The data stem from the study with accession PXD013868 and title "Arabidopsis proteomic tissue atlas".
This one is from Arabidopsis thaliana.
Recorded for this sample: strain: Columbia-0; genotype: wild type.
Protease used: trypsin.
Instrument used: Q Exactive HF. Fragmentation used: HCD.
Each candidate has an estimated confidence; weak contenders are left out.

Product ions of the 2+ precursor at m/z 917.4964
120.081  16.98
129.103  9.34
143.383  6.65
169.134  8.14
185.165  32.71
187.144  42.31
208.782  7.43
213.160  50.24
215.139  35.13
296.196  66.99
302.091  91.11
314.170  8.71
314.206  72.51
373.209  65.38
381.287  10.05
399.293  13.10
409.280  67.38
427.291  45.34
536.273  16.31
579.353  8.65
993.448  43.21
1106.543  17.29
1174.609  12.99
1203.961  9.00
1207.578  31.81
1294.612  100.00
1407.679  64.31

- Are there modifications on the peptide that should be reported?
  Nope.

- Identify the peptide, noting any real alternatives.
  1) LVTIISTIDDLNYPEK | confident, 99%

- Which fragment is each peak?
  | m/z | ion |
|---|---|
| 129.10 | y1-H2O+ |
| 185.17 | a2+ |
| 187.14 | TI-CO internal |
| 213.16 | b2+ |
| 215.14 | TI internal |
| 296.20 | b3-H2O+ |
| 314.21 | b3+ |
| 373.21 | y3+ |
| 399.29 | a4+ |
| 409.28 | b4-H2O+ |
| 427.29 | b4+ |
| 536.27 | y4+ |
| 993.45 | y8+ |
| 1106.54 | y9+ |
| 1207.58 | y10+ |
| 1294.61 | y11+ |
| 1407.68 | y12+ |

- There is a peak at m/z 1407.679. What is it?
  At m/z 1407.679: y12+, corresponding to the last 12 residues (ISTIDDLNYPEK), charge 1+.

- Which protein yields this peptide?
  At5g47730 (MCA23.5, Q9FIK6), residues 171 to 186; number of other genes with the same peptide: 1.

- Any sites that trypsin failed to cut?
  Count: 0.